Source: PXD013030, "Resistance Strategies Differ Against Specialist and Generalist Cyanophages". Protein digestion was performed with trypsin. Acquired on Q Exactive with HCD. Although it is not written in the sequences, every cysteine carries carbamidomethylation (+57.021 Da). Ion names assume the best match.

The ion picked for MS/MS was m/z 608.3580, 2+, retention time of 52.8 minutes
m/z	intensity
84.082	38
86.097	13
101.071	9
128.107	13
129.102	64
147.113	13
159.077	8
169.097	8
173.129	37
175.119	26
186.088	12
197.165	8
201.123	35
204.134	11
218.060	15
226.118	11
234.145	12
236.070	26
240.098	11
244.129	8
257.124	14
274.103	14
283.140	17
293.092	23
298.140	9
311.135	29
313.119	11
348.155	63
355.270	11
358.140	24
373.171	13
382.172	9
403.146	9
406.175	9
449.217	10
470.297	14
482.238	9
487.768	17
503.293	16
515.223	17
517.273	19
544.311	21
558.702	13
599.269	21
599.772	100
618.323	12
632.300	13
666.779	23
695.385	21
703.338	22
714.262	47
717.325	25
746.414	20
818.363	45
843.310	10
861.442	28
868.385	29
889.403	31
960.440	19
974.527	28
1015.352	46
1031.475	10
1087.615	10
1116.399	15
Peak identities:
  175.119 y(1) +R
  503.293 y(4) +TQV
  618.323 y(5) +D
  746.414 y(6) +K
  861.442 y(7) +D
  974.527 y(8) +I
  487.768 y(8)++
  1087.615 y(9) +L
  544.311 y(9)++
  355.270 b(3) +KLI
  470.297 b(4) +D
  84.082 imm(K-NH3)
  86.097 imm(L/I)
  101.071 imm(Q)
Ranked matches: {"KLIDKDTQVR": "very strong, 99%"}
Modifications: none | Calculated mass: 1214.6983 Da | Precursor mass error: +2.6 ppm | Matched intensity: 20% | Measured neutral mass: 1214.701 Da | Residues the ladder does not order: T7-V9
Another precursor seems to contribute: QGAAADADAEAAR/2 at m/z 608.78, with b(2) 186.088, b(3) 257.124, y(5) 517.273, y(6) 632.300, y(7) 703.338, y(8) 818.363, y(9) 889.403, y(10) 960.440, y(11) 1031.475